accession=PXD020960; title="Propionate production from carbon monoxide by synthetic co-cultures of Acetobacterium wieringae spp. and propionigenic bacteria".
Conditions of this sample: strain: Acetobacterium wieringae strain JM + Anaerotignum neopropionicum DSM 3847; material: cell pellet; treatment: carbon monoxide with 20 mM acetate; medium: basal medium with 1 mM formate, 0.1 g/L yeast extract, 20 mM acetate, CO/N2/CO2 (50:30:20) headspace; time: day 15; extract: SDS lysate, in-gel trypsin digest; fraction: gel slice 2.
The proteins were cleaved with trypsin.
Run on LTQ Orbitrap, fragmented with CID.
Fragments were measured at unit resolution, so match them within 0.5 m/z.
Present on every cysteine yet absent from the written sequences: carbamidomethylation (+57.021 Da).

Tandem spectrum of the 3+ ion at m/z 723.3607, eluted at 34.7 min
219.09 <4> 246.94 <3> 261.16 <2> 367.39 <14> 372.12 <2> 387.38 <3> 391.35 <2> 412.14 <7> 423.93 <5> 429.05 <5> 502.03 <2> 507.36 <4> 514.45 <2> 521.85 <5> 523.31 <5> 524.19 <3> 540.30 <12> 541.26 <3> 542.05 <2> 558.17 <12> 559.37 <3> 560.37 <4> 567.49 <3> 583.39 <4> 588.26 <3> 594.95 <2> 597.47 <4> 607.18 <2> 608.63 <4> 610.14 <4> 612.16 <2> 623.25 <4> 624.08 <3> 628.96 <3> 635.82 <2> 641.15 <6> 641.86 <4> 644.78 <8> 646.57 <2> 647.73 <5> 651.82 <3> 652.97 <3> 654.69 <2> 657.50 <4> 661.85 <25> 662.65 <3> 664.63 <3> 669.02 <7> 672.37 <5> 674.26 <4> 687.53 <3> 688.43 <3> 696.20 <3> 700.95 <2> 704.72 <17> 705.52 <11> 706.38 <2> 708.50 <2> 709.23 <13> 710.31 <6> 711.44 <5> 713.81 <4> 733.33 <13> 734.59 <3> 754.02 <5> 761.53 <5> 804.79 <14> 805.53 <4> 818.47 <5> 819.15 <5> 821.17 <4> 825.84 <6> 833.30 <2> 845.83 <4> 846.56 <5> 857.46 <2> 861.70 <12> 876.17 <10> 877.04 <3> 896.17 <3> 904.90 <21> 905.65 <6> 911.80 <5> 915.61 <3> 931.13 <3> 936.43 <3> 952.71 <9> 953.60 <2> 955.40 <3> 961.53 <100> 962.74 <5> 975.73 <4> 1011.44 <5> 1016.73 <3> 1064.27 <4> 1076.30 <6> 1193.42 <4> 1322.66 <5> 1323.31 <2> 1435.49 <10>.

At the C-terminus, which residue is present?
Lysine (K)

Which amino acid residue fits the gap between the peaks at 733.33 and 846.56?
The residue matching the gap of 113.23 is leucine or isoleucine (L/I), residue mass 113.08.

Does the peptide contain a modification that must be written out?
No.

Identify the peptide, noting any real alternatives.
FVLSLSCEKEELPECVTK
Certainty: confident, 99%

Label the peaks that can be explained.
y16++ = 961.53, b11++ = 661.85, y15++ = 904.90, y6++ = 367.39, y13++ = 804.79, b12-H2O++ = 709.23, y6+ = 733.33, y14++ = 861.70, b12+ = 1435.49, y12++ = 761.53, b11+ = 1322.66, y7+ = 846.56, y4+ = 507.36, b5+ = 560.37, a2+ = 219.09, b8+ = 936.43

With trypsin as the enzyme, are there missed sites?
It contains 1, located after K9.

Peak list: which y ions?
y4, y6, y7, y12, y13, y14, y15 and y16.